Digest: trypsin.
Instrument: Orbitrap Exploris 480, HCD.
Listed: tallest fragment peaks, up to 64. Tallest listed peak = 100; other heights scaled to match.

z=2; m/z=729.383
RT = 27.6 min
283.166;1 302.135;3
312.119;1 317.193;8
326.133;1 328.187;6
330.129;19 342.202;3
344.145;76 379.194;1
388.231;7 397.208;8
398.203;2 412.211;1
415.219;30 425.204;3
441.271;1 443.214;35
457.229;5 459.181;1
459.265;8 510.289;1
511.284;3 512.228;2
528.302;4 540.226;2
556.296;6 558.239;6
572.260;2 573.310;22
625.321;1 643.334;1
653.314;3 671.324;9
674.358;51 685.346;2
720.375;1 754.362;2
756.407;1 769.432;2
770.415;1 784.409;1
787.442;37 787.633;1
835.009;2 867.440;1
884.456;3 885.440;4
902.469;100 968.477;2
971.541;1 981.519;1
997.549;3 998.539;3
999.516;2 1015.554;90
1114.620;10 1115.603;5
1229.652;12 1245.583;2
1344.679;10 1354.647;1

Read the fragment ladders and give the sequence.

The precursor is at m/z 729.383, its charge is 2+, and its neutral mass is 1456.751 Da.

y fragments, read from the C-terminus, starting with one water and one proton (19.018):
y? 317.193: +298.175 = a gap, not read here
y? 388.231: +71.038 = A
y? 459.265: +71.034 = A
y? 573.310: +114.045 = N
y? 674.358: +101.048 = T
y? 787.442: +113.084 = L/I
y? 902.469: +115.027 = D
y? 1015.554: +113.085 = L/I
y? 1114.620: +99.066 = V
y? 1229.652: +115.032 = D
y? 1344.679: +115.027 = D
Delta mass, final y ion to intact peptide (MH+): 113.08 = L/I

Here is the b series, read from the N-terminus and starting from a proton (1.007):
b? 344.145: +343.138 = a gap, not read here
b? 443.214: +99.069 = V
b? 556.296: +113.082 = L/I
b? 671.324: +115.028 = D
b? 784.409: +113.085 = L/I

Together the steps give LDDVLDLTNAA[298.175 Da], with each open stretch written as its mass. L = Leu or Ile.

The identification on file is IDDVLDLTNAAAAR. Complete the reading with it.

The gap of 298.175 is AAR, calculated 298.175.
Calculated mass 1456.752 Da; observed 1456.751 Da.

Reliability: high
Peak labels: 317.19: y3, 326.13: b3-H2O, 328.19: internal-DVL, 330.13: internal-DDV, 342.20: internal-LDL, 344.15: b3, 388.23: y4, 415.22: a4, 425.20: b4-H2O, 441.27: internal-VLDL, 443.21: b4, 459.27: y5, 528.30: a5, 556.30: b5, 573.31: y6, 643.33: a6, 653.31: b6-H2O, 671.32: b6, 674.36: y7, 720.38: precursor-H2O++, 769.43: y8-H2O, 770.42: y8-NH3, 784.41: b7, 787.44: y8, 867.44: b8-H2O, 884.46: y9-H2O, 902.47: y9, 997.55: y10-H2O, 1015.55: y10, 1114.62: y11, 1229.65: y12, 1344.68: y13